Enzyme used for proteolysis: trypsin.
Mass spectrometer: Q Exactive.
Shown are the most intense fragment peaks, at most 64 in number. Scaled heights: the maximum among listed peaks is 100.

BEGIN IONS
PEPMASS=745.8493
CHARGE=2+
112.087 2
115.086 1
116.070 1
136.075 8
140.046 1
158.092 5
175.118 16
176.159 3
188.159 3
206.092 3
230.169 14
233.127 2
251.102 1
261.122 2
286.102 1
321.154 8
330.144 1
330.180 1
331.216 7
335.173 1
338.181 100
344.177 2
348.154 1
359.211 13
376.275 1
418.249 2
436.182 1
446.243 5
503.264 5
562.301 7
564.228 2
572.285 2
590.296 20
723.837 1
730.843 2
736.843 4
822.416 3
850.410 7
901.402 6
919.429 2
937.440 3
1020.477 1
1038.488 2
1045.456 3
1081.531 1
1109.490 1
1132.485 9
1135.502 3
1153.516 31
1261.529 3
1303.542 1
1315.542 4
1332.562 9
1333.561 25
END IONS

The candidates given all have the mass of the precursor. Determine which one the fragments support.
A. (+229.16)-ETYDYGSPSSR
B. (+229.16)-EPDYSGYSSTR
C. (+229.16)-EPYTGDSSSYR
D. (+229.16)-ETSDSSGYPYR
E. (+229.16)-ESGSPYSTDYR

E; (+229.16)-ESGSPYSTDYR. Matched b and y ions by option: 7 for A, 3 for B, 5 for C, 5 for D and 13 for E.

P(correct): 0.99
Fragment matches: 112.087: immonium R-17, 136.075: immonium Y, 158.092: y1-17, 175.118: y1, 230.169: tag ion, 233.127: PY-28 internal, 251.102: YS internal, 261.122: PY internal, 330.144: SPY-18 internal, 331.216: a1, 338.181: y2, 348.154: SPY internal, 359.211: b1, 418.249: a2, 436.182: y3-17, 446.243: b2, 503.264: b3, 562.301: a4, 564.228: PYSTD internal, 572.285: b4-18, 590.296: b4, 736.843: parent-18^2, 822.416: a6, 850.410: b6, 901.402: y7, 919.429: b7-18, 937.440: b7, 1020.477: b8-18, 1038.488: b8, 1045.456: y9, 1132.485: y10, 1135.502: b9-18, 1153.516: b9